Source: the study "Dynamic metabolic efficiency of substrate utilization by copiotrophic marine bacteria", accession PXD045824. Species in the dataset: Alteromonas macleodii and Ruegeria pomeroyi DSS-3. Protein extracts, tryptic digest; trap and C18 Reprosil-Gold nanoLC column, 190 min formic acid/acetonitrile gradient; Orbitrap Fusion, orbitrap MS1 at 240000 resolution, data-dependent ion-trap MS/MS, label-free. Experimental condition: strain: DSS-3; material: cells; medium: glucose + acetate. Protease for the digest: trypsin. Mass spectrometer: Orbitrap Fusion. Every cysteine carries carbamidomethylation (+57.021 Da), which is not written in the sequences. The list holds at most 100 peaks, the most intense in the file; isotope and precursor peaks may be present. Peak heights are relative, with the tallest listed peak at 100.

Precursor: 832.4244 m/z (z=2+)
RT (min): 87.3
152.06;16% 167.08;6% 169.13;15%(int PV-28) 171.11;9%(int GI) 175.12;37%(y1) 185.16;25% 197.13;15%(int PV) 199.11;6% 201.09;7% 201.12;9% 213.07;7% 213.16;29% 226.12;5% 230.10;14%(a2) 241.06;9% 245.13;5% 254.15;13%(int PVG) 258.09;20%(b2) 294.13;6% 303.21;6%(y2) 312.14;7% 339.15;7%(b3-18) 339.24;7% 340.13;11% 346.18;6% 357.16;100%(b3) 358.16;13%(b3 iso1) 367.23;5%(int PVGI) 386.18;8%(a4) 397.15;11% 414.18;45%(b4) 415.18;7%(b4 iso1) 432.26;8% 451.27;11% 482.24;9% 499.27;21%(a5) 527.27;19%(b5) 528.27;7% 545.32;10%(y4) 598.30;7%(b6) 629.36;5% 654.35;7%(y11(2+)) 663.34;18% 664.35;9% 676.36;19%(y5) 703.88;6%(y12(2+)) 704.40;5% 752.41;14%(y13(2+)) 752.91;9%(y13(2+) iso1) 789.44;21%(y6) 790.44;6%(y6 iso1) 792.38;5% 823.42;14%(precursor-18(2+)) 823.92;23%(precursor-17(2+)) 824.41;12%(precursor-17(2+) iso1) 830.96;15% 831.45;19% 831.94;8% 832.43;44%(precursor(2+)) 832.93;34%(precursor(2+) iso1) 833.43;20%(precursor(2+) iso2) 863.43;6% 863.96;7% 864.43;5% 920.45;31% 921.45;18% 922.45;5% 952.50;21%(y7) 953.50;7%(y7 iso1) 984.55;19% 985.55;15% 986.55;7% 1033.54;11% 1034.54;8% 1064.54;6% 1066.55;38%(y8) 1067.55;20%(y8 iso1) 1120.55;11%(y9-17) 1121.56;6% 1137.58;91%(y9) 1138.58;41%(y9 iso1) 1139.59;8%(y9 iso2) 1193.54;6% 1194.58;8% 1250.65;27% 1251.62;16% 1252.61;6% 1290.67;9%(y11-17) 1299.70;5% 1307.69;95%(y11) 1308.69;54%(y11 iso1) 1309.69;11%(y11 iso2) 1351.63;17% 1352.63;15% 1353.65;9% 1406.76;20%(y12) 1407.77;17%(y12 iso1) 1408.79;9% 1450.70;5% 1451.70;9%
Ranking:
1) CPVGIANYLMNQKR 99%
PTMs: only the fixed ones
Chemical formula: C71H118N22O20S2
Intensity explained: 65%
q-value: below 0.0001
Species: Ruegeria pomeroyi
Order not shown by the fragments: N11-Q12
Apparently also in the isolation window: VIVTGCLGAEPDYIR (2+, m/z 831.93): 213.16 = b2; 451.27 = y3; 663.34 = y5; 792.38 = y6; 863.43 = y7; 920.45 = y8; 1351.63 = y12; 1450.70 = y13